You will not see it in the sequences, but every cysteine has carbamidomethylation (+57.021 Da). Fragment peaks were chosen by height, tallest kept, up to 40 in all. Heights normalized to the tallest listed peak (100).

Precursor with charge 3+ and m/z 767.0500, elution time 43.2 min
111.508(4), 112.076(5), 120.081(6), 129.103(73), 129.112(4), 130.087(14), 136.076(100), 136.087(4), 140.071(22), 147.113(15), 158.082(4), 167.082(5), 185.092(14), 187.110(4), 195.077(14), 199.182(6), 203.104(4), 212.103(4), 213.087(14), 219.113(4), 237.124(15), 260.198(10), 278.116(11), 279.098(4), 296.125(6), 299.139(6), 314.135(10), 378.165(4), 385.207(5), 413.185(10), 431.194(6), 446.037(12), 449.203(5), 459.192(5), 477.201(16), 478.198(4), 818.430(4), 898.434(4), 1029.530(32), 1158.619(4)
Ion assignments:
y1 147.113
y2 260.198
y7 818.430
y10 1158.619
y1-H2O 129.103
y1-NH3 130.087
b2-H2O 213.087
b3-H2O 314.135
b4-H2O 477.201
a2 203.104
internal YDV 378.165
internal DVLG 385.207
imm(Y) 136.076
Leading candidate: ETTYYDVLGVKPN(+0.98)ATQEELK (50%); ETTYYDVLGVKPNATQEELK picked at isotope +1 (5%)
Observed mass: 2298.128 Da

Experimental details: Sample species: Homo sapiens. Proteins were cut into peptides with trypsin. Fragmented using HCD.